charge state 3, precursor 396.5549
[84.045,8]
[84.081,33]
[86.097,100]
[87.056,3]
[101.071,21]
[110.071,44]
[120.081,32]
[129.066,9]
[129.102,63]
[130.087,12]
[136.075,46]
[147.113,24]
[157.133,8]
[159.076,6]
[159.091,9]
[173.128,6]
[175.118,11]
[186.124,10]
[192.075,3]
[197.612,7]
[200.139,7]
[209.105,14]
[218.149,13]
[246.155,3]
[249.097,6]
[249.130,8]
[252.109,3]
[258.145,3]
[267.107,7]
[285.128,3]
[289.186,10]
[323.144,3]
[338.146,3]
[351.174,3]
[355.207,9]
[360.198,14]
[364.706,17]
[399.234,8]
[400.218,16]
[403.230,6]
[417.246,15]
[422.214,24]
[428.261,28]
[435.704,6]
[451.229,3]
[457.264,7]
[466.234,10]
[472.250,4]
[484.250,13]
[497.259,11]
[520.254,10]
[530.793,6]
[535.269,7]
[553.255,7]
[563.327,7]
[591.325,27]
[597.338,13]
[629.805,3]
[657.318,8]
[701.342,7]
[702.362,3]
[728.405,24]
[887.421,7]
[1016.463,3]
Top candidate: RITGYIEHAK
Confidence: 99%
Runners-up: none
Modifications: none
Chemical formula: C53H86N16O15
Calculated monoisotopic mass: 1186.6459 Da
Error: -2.5 ppm
Explained intensity: 58%
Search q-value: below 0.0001
From protein: Multifunctional fusion protein (A0A7M7LJ07)
Order not fixed by the main ion series: R1-T3
Fragment matches: y1 +K (147.11), y2 +A (218.15), y3 +H (355.21), y4 +E (484.25), y5 +I (597.34), b3 2+ +RIT (186.12), b4 +G (428.26), b5 +Y (591.33), y1-H2O (129.10), y1-NH3 (130.09), y2-H2O (200.14), y8-NH3 2+ (451.23), a5 (563.33), internal TG (159.08), internal HA (209.11), internal EH-H2O (249.10), internal EH (267.11), internal EHA (338.15), imm(E-H2O) (84.05), imm(K-NH3) (84.08), imm(L/I) (86.10), imm(H) (110.07), imm(Y) (136.08)

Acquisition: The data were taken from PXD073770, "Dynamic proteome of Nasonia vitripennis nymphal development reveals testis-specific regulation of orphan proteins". Derived from Nasonia vitripennis. The digesting enzyme was trypsin. Instrument | Q Exactive HF.